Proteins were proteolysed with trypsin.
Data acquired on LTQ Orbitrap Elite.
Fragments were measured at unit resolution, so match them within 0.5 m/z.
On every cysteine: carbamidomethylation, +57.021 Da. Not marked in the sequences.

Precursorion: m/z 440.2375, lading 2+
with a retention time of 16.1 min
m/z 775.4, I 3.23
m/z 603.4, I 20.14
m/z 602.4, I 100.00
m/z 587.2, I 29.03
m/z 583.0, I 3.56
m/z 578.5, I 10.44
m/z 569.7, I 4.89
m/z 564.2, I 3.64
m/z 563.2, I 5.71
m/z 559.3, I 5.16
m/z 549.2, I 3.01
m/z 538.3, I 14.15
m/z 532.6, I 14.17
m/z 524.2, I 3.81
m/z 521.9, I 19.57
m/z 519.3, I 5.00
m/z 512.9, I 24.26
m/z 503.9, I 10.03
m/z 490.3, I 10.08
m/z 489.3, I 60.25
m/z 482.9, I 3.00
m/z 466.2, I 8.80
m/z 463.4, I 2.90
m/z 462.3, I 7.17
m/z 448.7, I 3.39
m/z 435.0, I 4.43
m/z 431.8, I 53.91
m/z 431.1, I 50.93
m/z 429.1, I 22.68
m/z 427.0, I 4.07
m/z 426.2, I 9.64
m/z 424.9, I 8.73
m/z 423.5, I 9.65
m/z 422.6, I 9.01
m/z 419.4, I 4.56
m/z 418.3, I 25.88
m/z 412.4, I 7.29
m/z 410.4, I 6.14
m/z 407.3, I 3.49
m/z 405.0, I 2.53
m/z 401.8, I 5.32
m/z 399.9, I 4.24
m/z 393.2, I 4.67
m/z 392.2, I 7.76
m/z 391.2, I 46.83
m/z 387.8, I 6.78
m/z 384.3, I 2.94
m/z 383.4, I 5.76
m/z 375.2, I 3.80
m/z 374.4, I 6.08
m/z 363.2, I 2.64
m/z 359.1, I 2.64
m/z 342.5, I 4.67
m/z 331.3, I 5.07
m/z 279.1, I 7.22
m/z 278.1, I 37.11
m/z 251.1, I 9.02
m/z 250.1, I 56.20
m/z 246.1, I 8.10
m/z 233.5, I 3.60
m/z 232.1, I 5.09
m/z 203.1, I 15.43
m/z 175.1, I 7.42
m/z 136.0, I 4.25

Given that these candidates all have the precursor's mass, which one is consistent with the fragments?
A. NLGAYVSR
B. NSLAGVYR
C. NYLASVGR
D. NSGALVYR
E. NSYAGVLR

NYLASVGR, option C. Matched b and y ions stand at 4 for A, 2 for B, 11 for C, 2 for D and 2 for E.

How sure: 0.99
Annotation: 136.0 -> imm Y, 175.1 -> y1, 232.1 -> y2, 250.1 -> a2, 278.1 -> b2, 331.3 -> y3, 363.2 -> a3, 391.2 -> b3, 392.2 -> b3+i, 418.3 -> y4, 419.4 -> y4+i, 431.1 -> precursor-H2O(2+), 462.3 -> b4, 463.4 -> b4+i, 489.3 -> y5, 490.3 -> y5+i, 549.2 -> b5, 602.4 -> y6, 603.4 -> y6+i